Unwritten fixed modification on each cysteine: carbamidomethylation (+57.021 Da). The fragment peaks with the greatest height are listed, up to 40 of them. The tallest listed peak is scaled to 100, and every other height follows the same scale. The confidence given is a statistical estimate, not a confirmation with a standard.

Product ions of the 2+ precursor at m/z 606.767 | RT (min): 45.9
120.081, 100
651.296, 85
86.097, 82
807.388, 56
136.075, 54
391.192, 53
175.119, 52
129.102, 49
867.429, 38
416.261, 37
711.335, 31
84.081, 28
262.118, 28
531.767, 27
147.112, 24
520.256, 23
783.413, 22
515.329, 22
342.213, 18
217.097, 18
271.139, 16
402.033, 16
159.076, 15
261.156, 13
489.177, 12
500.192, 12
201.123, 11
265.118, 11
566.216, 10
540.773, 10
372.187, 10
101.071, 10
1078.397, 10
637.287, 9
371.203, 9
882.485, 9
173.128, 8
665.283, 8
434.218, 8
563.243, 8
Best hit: FNNWMMQNK
Match confidence: very high, 99%
Chemical formula: C53H77N15O14S2
Share of listed intensity explained: 36%
Observed mass: 1211.519 Da
Matched peaks: 84.081 is K-NH3 immonium; 101.071 is Q immonium; 120.081 is F immonium; 129.102 is y1-H2O; 147.112 is y1; 261.156 is y2; 262.118 is b2; 371.203 is y3-H2O; 372.187 is y3-NH3; 520.256 is y4; 651.296 is y5

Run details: This one is from Schistosoma mansoni. The proteins had been digested by trypsin. MS instrument: Q Exactive HF.